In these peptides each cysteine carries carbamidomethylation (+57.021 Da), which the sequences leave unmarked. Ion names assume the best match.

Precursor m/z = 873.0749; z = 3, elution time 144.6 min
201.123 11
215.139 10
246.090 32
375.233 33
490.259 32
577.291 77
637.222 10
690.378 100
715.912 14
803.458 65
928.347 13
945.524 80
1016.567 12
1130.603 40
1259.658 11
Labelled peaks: 375.233 y3 | 490.259 y4 | 577.291 y5 | 690.378 y6 | 803.458 y7 | 945.524 y9 | 1016.567 y10 | 1130.603 y11 | 1259.658 y12 | 246.090 b2 | 637.222 b5 | 928.347 b7 | 201.123 int LS | 215.139 int TL
Proposed sequence: MNFDEYQSETLENAAALLSDISR
Probability correct: 99%
Mods: none
Elemental formula: C111H173N29O42S
Theoretical neutral mass: 2616.2014 Da
Error: +0.6 ppm
Explained intensity: 97%
Bonds covered: 12 of 22
Source protein: Cystathionine beta-lyase (IGS65_001295, A0AAX1K315)

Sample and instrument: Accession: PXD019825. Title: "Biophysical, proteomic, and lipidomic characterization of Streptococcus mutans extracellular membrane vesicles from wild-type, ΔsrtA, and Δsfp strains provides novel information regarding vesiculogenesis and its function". Species sampled: Streptococcus mutans serotype C. The sample: material: cytoplasmic membrane; medium: Terleckyj defined medium; genotype: srtA deletion. Digestion of the proteins employed trypsin. The peptides were measured on Q Exactive HF.